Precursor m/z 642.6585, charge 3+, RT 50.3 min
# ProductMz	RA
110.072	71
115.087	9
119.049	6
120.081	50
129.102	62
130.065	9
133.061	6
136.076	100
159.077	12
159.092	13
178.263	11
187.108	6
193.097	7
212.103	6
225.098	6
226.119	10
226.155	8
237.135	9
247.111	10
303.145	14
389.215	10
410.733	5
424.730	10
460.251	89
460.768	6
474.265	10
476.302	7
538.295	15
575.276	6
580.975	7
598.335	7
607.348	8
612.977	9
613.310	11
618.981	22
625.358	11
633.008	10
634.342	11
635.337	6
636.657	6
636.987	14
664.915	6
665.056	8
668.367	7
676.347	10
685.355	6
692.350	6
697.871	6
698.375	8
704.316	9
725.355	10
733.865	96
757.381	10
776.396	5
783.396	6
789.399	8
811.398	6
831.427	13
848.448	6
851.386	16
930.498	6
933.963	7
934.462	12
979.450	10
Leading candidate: RPRGFAYVQFEDVRDA
How sure: strong, 90%
Modifications: none
Monoisotopic mass: 1924.9544 Da
Error: -0.4 ppm
Share of listed intensity explained: 51%
Peaks accounted for: imm(F) 120.081, imm(Y) 136.076, b2-NH3 237.135, b7++ 424.730, y4 460.251, b8++ 474.265, b9++ 538.295, y5 575.276, precursor-H2O+++ 636.657, precursor-NH3+++ 636.987, b6-NH3 668.367, b11++ 676.347, PRGFAY internal 692.350, y6 704.316, b12-NH3++ 725.355, b12++ 733.865, b13++ 783.396, b7-NH3 831.427, b7 848.448, y7 851.386, b8-NH3 930.498, y8 979.450

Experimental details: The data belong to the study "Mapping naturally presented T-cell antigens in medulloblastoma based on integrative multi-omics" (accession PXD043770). The biological material was derived from Homo sapiens. Recorded for this sample: material: brain tumor tissue; clinical group: medulloblastoma; extract: HLA class II immunoprecipitation (Tü39 and L243). Was there a digestion step? No, the peptides were measured without protease treatment. MS instrument: Orbitrap Fusion Lumos | fragmentation: HCD.